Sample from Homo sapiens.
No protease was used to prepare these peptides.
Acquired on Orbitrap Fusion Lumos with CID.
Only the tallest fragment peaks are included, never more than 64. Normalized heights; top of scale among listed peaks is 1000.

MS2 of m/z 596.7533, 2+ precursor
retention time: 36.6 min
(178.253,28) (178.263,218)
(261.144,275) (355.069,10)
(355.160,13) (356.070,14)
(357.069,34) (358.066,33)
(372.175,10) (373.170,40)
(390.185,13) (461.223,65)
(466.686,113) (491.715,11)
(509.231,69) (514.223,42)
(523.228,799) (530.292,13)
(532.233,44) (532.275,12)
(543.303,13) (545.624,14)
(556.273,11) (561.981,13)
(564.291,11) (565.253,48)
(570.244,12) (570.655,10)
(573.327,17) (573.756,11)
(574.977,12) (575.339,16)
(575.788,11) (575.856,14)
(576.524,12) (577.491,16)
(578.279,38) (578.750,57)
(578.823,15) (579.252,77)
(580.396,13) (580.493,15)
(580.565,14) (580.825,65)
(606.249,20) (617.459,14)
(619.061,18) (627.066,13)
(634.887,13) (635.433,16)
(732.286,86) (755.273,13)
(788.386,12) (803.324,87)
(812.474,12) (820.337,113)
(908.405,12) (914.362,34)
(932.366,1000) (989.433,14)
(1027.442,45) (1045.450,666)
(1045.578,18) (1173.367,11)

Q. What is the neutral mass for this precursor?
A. Neutral mass: 1191.492 Da; formula: (m/z − 1.00728) × 2.

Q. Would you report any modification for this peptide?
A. Yes, the peptide bears acetylation on the N-terminus and oxidation on M6.

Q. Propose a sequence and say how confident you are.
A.
1. (+42.01)-SDKPDM(+15.99)AEIE (high, 99%)

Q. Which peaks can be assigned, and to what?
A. 261.144 is y2 | 390.185 is y3 | 461.223 is y4 | 820.337 is y7 | 532.233 is y9 2+ | 373.170 is b3 | 732.286 is b6 | 803.324 is b7 | 932.366 is b8 | 466.686 is b8 2+ | 1045.450 is b9 | 523.228 is b9 2+ | 372.175 is y3-H2O | 355.160 is b3-H2O | 914.362 is b8-H2O | 1027.442 is b9-H2O | 514.223 is b9-H2O 2+